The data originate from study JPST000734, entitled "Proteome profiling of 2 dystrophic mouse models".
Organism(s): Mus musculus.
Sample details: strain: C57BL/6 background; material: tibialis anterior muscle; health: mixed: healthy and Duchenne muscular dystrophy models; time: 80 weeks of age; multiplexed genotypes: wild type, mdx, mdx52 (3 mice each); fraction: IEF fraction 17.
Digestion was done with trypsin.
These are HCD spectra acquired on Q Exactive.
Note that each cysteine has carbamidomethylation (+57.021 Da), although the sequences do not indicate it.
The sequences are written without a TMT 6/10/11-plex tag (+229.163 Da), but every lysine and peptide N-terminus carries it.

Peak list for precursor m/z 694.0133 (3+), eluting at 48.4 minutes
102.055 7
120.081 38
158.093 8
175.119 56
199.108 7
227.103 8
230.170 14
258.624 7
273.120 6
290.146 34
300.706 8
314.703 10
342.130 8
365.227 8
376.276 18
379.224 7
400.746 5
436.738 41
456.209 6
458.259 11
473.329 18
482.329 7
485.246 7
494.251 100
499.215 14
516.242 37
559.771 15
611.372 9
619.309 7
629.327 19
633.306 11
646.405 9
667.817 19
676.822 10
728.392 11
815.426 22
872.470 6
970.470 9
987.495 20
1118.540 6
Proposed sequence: RLEEDDMFSVLPEDR
Estimated probability: 0.99
Theoretical neutral mass: 2079.0146 Da | Protein's organism: Mus musculus | Observed mass: 2079.018 Da | Residues the ladder does not order: R1-E3, P12-E13
Matched peaks: [(102.06, "imm. E"), (120.08, "imm. F"), (158.09, "y1-NH3"), (175.12, "y1"), (199.11, "int. PE-CO"), (227.10, "int. PE"), (230.17, "intact tag"), (258.62, "y4++"), (273.12, "y2-NH3"), (290.15, "y2"), (314.70, "b3++"), (342.13, "int. PED"), (379.22, "b4++"), (436.74, "b5++"), (482.33, "b2-NH3"), (485.25, "b6-H2O++"), (494.25, "b6++"), (499.22, "y4-NH3"), (516.24, "y4"), (559.77, "b7++"), (611.37, "b3-NH3"), (629.33, "y5"), (633.31, "b8++"), (667.82, "b9-H2O++"), (676.82, "b9++"), (728.39, "y6"), (815.43, "y7"), (872.47, "b5"), (970.47, "b6-NH3"), (987.50, "b6"), (1118.54, "b7")]